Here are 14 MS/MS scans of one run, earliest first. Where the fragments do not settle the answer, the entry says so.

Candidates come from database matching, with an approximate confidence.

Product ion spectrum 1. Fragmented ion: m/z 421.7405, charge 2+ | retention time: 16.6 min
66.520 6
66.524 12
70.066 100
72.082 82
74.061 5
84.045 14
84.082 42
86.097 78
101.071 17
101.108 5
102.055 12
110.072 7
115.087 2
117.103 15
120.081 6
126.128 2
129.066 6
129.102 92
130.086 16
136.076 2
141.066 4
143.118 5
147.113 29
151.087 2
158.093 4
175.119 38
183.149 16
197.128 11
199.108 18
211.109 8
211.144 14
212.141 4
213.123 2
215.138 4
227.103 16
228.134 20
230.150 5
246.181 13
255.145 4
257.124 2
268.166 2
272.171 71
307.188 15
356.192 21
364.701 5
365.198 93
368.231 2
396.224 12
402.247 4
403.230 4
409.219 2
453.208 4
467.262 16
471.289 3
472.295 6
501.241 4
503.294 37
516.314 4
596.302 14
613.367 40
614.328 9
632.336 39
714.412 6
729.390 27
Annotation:
y1	175.119
y5	503.294
y6	632.336
y7	729.390
y7 2+	365.198
b2	211.144
y1-NH3	158.093
y6-H2O	614.328
y7-H2O 2+	356.192
a2	183.149
internal GA-CO	101.071
internal GA	129.066
internal PE-CO	199.108
internal PE	227.103
imm(P)	70.066
imm(E-H2O)	84.045
imm(L/I)	86.097
imm(E)	102.055
Peptide call: LPESLGAR
Match confidence: 60%
Observed mass: 841.466 Da

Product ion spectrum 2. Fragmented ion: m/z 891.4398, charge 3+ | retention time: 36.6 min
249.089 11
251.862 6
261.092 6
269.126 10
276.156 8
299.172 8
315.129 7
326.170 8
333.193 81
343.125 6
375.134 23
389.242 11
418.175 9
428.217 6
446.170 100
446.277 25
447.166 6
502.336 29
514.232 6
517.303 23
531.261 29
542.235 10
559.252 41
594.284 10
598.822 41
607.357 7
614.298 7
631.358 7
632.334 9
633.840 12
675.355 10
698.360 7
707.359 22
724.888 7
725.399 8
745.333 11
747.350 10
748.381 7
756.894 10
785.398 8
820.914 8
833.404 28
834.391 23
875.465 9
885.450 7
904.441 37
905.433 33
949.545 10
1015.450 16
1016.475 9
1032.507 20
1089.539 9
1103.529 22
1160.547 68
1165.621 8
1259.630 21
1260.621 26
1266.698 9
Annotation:
y2	276.156
y3	389.242
y4	517.303
y5	632.334
y7	833.404
y8	904.441
y9	1032.507
y10	1103.529
y11	1160.547
y12	1259.630
b9	949.545
b11	1165.621
b12 2+	633.840
b13 2+	707.359
b14 2+	756.894
b15 2+	785.398
b16 2+	820.914
y9-NH3	1015.450
y19-NH3 2+	1016.475
b6-NH3	607.357
b13-H2O 2+	698.360
b14-NH3 2+	748.381
prec-H2O 3+	885.450
internal PGN	269.126
internal PLD	326.170
Peptide call: KVKPGNPLDTDTM[Oxidation]VGAQASNDQLEK
Match confidence: 90%
PTMs: oxidation on M13
Matched intensity: 39%
Bonds covered: 13 of 24
Observed mass: 2671.298 Da

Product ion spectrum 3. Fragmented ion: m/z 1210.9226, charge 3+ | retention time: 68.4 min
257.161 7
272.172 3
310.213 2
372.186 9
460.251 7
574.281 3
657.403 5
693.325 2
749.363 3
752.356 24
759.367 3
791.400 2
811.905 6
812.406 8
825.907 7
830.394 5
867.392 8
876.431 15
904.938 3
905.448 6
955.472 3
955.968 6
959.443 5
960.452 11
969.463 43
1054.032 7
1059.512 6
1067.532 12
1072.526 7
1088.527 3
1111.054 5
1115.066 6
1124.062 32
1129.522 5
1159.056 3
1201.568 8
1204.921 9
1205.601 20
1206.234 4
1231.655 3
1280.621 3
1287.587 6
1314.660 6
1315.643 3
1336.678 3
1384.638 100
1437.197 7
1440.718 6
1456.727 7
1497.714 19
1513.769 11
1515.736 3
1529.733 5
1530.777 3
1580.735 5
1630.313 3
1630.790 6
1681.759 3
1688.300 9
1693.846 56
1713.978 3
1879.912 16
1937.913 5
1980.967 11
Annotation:
y2	272.172
y4	460.251
y6	752.356
y7	867.392
y9	1129.522
y11	1287.587
y12	1384.638
y13	1497.714
y13 2+	749.363
y15	1693.846
y17	1879.912
y18	1980.967
y19 2+	1059.512
y22 2+	1159.056
y25 2+	1336.678
y31 2+	1630.313
b2	257.161
b3	372.186
b5	574.281
b7	759.367
b8	830.394
b9	959.443
b10	1072.526
b11	1201.568
b12	1314.660
b14	1456.727
b15	1513.769
b16 2+	825.907
b17 2+	876.431
b18 2+	904.938
b19	1937.913
b19 2+	969.463
b21 2+	1067.532
b22 2+	1124.062
b19-H2O 2+	960.452
b22-H2O 2+	1115.066
prec-H2O 3+	1204.921
internal PVL	310.213
Peptide call: KQDTTGQAEIELAAGHTGEPVLPGTYVDYETSPR
Match confidence: 99%
PTMs: none
Matched intensity: 79%
Bonds covered: 23 of 33
Observed mass: 3629.746 Da

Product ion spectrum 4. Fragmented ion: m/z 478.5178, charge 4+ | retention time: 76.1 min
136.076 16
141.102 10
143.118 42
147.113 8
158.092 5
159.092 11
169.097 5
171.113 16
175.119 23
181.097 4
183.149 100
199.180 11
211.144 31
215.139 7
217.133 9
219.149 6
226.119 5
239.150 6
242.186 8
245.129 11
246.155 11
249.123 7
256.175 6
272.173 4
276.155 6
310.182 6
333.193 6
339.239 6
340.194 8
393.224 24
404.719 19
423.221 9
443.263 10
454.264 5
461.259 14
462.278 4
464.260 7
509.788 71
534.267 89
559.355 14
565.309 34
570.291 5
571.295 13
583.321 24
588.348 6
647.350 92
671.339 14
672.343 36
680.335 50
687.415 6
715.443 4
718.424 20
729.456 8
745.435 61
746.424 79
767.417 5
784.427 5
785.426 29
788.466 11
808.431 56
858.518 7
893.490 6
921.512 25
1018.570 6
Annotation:
y1	175.119
y2	246.155
y3	393.224
y4	464.260
y5	565.309
y6	680.335
y7	808.431
y7 2+	404.719
y8	921.512
y8 2+	461.259
y9	1018.570
y9 2+	509.788
y9 3+	340.194
y10 2+	583.321
b2	256.175
b4	534.267
b5	647.350
b6	746.424
b7	893.490
y1-NH3	158.092
b2-NH3	239.150
a6	718.424
internal PL-CO	183.149
internal PL	211.144
internal FP-CO	217.133
internal LK	242.186
internal FP	245.129
internal PLK	339.239
internal PLKD	454.264
imm(Y)	136.076
Peptide call: VRYDLVFPLKDTAFAR
Match confidence: 99%
PTMs: none
Matched intensity: 68%
Bonds covered: 13 of 15
Observed mass: 1910.042 Da
Likely co-fragmented peptide: GLITFFEK, charge 2, m/z 477.77; its peaks: y1 147.113, b2 171.113, y2 276.155, y3 423.221, y4 570.291, y5 671.339, y6 784.427

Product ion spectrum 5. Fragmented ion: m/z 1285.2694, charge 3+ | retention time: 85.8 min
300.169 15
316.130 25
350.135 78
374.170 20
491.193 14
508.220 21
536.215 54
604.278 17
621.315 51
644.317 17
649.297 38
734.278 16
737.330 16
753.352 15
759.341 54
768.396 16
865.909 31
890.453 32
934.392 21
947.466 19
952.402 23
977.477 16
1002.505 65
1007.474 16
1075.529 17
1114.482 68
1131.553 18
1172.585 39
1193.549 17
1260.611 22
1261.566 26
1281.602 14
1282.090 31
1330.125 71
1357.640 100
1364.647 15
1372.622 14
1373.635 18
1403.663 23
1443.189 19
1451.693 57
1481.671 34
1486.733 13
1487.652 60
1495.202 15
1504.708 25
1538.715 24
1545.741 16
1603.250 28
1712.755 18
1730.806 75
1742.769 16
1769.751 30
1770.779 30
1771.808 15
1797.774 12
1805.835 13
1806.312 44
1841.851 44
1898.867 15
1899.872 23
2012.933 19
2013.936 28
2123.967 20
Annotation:
y5	621.315
y6	768.396
y8	1002.505
y9	1131.553
y11	1357.640
y12	1504.708
y14	1730.806
y14 2+	865.909
y17	2012.933
y25 2+	1451.693
y26 2+	1495.202
y28 2+	1603.250
b3	350.135
b4	536.215
b5	649.297
b8	952.402
b13	1481.671
b15	1742.769
b16	1841.851
b17	1898.867
b19	2123.967
b31 2+	1805.835
y25-NH3 2+	1443.189
b8-H2O	934.392
a4	508.220
internal WL	300.169
internal EW	316.130
internal PEF	374.170
internal PHFYV	644.317
internal PEEPHF	737.330
internal PHFYVD	759.341
b17 isotope	1899.872
y17 isotope	2013.936
Peptide call: GYEWLSESPPPTHNFVGPQPEFPEEPHFYVDPK
Match confidence: 99%
PTMs: none
Matched intensity: 58%
Bonds covered: 17 of 32
Observed mass: 3852.786 Da

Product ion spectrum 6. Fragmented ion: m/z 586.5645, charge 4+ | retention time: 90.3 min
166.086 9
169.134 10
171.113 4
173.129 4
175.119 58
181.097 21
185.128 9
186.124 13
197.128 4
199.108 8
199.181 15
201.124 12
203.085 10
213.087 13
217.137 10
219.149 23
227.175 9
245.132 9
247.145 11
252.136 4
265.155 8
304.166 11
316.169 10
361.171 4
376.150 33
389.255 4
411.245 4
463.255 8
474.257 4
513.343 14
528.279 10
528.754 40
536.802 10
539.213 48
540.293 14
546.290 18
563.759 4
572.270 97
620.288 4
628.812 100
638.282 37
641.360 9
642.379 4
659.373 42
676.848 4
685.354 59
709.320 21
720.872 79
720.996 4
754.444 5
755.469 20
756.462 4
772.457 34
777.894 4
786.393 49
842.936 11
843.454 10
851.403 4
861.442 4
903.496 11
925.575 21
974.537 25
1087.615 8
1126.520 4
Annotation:
y1	175.119
y3	411.245
y4	540.293
y9 2+	528.754
y10 2+	572.270
y11 2+	628.812
y12 2+	685.354
y13 2+	720.872
y14 2+	786.393
y15 2+	842.936
b2	186.124
b6	546.290
b7	659.373
b8	772.457
b9	903.496
b10	974.537
b11	1087.615
y10-NH3 2+	563.759
y12-NH3 2+	676.848
b6-H2O	528.279
b7-H2O	641.360
b8-H2O	754.444
internal LS-CO	173.129
internal AI	185.128
internal IL-CO	199.181
internal LS	201.124
internal MA	203.085
internal LM-CO	217.137
internal IL	227.175
internal LM	245.132
internal LMA	316.169
internal TTSA	361.171
Peptide call: GKTTSAILMALLSGMGRDEVHR
Match confidence: 99%
PTMs: none
Matched intensity: 67%
Bonds covered: 12 of 21
Observed mass: 2342.229 Da

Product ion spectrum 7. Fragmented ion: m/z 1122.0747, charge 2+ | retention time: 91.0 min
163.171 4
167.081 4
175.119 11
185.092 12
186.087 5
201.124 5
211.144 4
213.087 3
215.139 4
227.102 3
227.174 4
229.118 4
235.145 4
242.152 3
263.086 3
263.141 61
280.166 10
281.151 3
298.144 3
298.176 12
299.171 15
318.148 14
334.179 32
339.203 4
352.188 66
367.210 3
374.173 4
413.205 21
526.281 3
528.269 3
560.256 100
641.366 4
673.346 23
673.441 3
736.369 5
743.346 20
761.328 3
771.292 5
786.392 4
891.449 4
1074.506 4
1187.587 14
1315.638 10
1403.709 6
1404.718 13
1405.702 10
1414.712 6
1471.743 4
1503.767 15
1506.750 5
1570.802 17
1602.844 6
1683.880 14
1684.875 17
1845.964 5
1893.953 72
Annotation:
y2	263.086
y5	560.256
y6	673.346
b2	263.141
b7	743.346
b10	1074.506
b11	1187.587
b12	1315.638
b13	1414.712
b14	1471.743
b14 2+	736.369
b15	1570.802
b16	1683.880
a2	235.145
internal LPS-H2O	280.166
internal LPS	298.176
internal PSLD	413.205
b16 isotope	1684.875
Peptide call: VYHSAANPSFIQVGVLPSLDE
Match confidence: 99%
PTMs: none
Matched intensity: 48%
Bonds covered: 10 of 20
Observed mass: 2242.135 Da

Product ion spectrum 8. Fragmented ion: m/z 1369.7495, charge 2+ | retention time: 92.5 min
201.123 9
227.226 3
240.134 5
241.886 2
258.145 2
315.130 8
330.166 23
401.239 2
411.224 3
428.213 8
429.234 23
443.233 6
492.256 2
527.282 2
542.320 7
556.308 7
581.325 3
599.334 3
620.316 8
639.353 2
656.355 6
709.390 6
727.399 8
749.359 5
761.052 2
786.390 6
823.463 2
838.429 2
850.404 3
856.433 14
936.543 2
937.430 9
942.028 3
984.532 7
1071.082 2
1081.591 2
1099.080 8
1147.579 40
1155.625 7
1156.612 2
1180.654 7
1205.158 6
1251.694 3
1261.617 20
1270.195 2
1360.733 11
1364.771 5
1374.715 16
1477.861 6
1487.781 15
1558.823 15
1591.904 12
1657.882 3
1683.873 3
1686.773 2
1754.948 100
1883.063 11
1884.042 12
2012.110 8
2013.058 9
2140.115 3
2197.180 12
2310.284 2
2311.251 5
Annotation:
y4	492.256
y5	620.316
y6	749.359
y7	850.404
y8	937.430
y10	1147.579
y11	1261.617
y12	1374.715
y13	1487.781
y14	1558.823
y15	1657.882
y16	1754.948
y17	1883.063
y17 2+	942.028
y18	2012.110
y20	2140.115
y21	2197.180
y21 2+	1099.080
y22	2310.284
y22 2+	1155.625
y23 2+	1205.158
b2	201.123
b3	330.166
b4	429.234
b5	542.320
b6	599.334
b7	656.355
b8	727.399
b9	856.433
b10	984.532
b11	1081.591
b12	1180.654
b13	1251.694
b14	1364.771
b15	1477.861
b16	1591.904
b4-H2O	411.224
b6-H2O	581.325
b8-H2O	709.390
b9-H2O	838.429
b19-NH3 2+	936.543
a4	401.239
prec-H2O 2+	1360.733
internal EK-H2O	240.134
internal EK	258.145
internal GGAE	315.130
Peptide call: SLEVLGGAEKPVALLNPLSTEQSVMR
Match confidence: 90%
PTMs: none
Matched intensity: 86%
Bonds covered: 20 of 25
Observed mass: 2737.484 Da

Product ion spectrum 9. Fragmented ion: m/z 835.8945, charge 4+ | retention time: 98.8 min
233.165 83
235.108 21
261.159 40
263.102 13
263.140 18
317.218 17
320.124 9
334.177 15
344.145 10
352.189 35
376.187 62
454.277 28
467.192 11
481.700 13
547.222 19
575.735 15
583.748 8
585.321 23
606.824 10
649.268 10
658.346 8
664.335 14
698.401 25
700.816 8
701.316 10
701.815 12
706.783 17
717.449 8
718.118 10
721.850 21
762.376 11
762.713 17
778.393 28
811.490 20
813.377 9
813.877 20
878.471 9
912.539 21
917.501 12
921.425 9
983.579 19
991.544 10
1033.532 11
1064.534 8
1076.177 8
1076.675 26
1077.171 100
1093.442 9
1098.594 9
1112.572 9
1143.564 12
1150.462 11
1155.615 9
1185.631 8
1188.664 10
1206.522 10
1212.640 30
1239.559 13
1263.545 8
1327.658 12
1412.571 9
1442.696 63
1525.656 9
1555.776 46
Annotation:
y3	317.218
y4	454.277
y5	585.321
y6	698.401
y7	811.490
y8	912.539
y9	983.579
y10	1098.594
y11	1155.615
y12	1212.640
y12 2+	606.824
y13	1327.658
y13 2+	664.335
y14	1442.696
y14 2+	721.850
y15	1555.776
y15 2+	778.393
b2	261.159
b3	376.187
a2	233.165
internal FD-CO	235.108
internal FD	263.102
internal DFG	320.124
internal LDD	344.145
internal FDFG	467.192
Peptide call: IFDFGPAGSDHEGPNMILDDGGDATLLMHLGK
Match confidence: 90%
PTMs: none
Matched intensity: 53%
Bonds covered: 15 of 31
Observed mass: 3339.549 Da

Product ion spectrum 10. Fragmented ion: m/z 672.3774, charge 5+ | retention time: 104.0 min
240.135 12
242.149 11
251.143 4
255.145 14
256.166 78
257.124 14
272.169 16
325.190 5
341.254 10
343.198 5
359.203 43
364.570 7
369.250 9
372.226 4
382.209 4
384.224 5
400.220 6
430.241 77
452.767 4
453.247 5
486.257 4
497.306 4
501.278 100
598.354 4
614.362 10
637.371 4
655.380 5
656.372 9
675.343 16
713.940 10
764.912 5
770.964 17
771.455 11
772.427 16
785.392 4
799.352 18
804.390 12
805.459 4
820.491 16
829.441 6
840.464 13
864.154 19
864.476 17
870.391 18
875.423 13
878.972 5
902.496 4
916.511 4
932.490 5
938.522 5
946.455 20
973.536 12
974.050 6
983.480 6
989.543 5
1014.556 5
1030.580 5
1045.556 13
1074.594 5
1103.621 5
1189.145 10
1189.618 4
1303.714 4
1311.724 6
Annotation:
y2	272.169
y3	359.203
y4	430.241
y5	501.278
y5 2+	251.143
y6	614.362
y8	772.427
y10	1014.556
y13	1311.724
y13 2+	656.372
y17 2+	902.496
y19 2+	973.536
y21 2+	1103.621
y24 3+	840.464
y25 3+	864.154
b3	256.166
b4	369.250
b6	497.306
b7	598.354
b8	655.380
y2-NH3	255.145
b8-H2O	637.371
a4	341.254
internal IGA	242.149
internal QQ	257.124
internal IGAT	343.198
Peptide call: AALIGATGLAGQQFIAALKNHPSIELTGLAASPR
Match confidence: 99%
PTMs: none
Matched intensity: 61%
Bonds covered: 18 of 33
Observed mass: 3356.851 Da

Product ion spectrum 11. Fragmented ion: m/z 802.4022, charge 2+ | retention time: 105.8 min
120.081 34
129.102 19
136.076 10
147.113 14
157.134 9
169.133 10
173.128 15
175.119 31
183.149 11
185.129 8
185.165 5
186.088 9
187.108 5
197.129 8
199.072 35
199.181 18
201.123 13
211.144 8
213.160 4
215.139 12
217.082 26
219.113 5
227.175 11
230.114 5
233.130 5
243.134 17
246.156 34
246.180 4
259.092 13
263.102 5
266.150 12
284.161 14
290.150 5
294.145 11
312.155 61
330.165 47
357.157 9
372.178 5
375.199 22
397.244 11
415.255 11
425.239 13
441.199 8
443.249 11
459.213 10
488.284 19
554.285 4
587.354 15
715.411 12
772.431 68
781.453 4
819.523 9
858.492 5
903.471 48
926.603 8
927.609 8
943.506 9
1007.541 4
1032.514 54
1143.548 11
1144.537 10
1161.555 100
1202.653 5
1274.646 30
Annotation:
y1	175.119
y2	246.156
y3	375.199
y4	488.284
y5	587.354
y6	715.411
y7	772.431
y8	903.471
y9	1032.514
y10	1161.555
y11	1274.646
b2	217.082
b3	330.165
b4	443.249
y10-H2O	1143.548
y10-NH3	1144.537
b2-H2O	199.072
b3-H2O	312.155
b4-H2O	425.239
b5-H2O	554.285
a4	415.255
internal SL-CO	173.128
internal VL-CO	185.165
internal GQ	186.088
internal LI-CO	199.181
internal SL	201.123
internal VL	213.160
internal IE-CO	215.139
internal LI	227.175
internal IE	243.134
internal EE	259.092
internal IEE	372.178
Peptide call: ESLIEEMGQVLEAR
Match confidence: 99%
PTMs: none
Matched intensity: 73%
Bonds covered: 12 of 13
Observed mass: 1602.790 Da

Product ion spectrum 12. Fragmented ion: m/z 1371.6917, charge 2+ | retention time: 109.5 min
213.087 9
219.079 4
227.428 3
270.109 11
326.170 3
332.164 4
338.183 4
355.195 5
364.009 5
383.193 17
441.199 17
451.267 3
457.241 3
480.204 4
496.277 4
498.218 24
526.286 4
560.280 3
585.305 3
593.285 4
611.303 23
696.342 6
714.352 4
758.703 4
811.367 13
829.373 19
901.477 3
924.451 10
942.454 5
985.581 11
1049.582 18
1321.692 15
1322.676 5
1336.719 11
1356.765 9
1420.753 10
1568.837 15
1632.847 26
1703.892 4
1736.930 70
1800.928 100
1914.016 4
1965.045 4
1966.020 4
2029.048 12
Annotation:
y2	338.183
y3	451.267
y9	1049.582
y12	1321.692
y13	1420.753
y15	1632.847
y16	1703.892
y17	1800.928
y18	1914.016
y19	2029.048
b2	219.079
b3	332.164
b7	714.352
b8	829.373
b9	942.454
y9-CH4SO	985.581
y13-CH4SO	1356.765
y15-CH4SO	1568.837
y17-CH4SO	1736.930
y19-CH4SO	1965.045
b7-H2O	696.342
b8-H2O	811.367
b9-H2O	924.451
internal PD	213.087
internal GPD	270.109
internal PDI	326.170
internal IGPD	383.193
internal PDID	441.199
Peptide call: SMIGPDIDIPAPDVGTNPGIM[Oxidation]ALLYR
Match confidence: 85%
Not ruled out: SMIGPDIDIPAPDVGTNP[Oxidation]GIMALLYR (confidence 5%)
PTMs: oxidation on M21
Matched intensity: 79%
Bonds covered: 12 of 25
Observed mass: 2741.369 Da

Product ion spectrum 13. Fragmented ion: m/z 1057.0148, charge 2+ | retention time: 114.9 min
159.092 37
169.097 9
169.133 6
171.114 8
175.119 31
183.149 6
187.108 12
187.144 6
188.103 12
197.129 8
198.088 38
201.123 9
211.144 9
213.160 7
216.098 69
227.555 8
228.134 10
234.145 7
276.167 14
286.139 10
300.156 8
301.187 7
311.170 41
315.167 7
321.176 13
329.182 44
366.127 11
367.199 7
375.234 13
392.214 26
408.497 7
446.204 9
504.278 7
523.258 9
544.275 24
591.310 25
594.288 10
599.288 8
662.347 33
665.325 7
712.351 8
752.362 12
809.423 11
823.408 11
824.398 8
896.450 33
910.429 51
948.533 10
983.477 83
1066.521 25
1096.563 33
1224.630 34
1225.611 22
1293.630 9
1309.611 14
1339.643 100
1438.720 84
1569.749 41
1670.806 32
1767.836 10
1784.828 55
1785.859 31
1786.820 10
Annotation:
y1	175.119
y2	276.167
y3	375.234
y4	504.278
y5	591.310
y6	662.347
y7	809.423
y8	896.450
y9	983.477
y10	1096.563
y11	1224.630
y12	1339.643
y13	1438.720
y14	1569.749
y15	1670.806
b2	216.098
b3	329.182
b5	544.275
y16-NH3	1767.836
b2-H2O	198.088
b3-H2O	311.170
a2	188.103
a3	301.187
internal LS	201.123
internal IN	228.134
internal NTMV	446.204
Peptide call: NTINTMVDQLSSFASEVTR
Match confidence: 99%
PTMs: none
Matched intensity: 62%
Bonds covered: 17 of 18
Observed mass: 2112.015 Da

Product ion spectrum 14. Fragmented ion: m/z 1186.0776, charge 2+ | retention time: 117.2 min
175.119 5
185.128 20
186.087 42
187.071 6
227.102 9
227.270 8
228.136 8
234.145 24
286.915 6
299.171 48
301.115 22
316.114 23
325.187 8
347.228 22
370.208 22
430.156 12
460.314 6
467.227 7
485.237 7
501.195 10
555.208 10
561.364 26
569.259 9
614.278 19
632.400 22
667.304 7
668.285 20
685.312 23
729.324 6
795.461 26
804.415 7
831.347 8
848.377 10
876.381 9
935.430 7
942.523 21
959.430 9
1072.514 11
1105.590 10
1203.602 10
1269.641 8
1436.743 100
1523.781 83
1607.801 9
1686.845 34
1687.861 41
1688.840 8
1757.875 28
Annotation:
y2	234.145
y3	347.228
y4	460.314
y5	561.364
y6	632.400
y7	795.461
y8	942.523
y9	1105.590
y12	1436.743
y13	1523.781
y14	1686.845
y15	1757.875
b2	185.128
b3	299.171
b4	370.208
b5	485.237
b6	614.278
b7	685.312
b8	848.377
b5-H2O	467.227
b7-H2O	667.304
b7-NH3	668.285
b8-NH3	831.347
internal NA	186.087
internal AD	187.071
internal LN	228.136
internal NAD	301.115
internal ADE	316.114
internal NADE	430.156
y14 isotope	1687.861
Peptide call: ALNADEAYSPAYYFYATLLSK
Match confidence: 99%
PTMs: none
Matched intensity: 83%
Bonds covered: 16 of 20
Observed mass: 2370.141 Da

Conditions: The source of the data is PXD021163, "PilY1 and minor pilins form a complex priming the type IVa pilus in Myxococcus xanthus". The sample analysed here came from Myxococcus xanthus DK 1622. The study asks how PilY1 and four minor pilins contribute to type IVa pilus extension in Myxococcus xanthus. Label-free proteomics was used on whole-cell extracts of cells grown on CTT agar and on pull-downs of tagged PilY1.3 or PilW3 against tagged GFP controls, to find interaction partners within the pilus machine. Experimental condition: strain: DK1622 derivative. The peptides result from digestion with trypsin. Acquired on Q Exactive.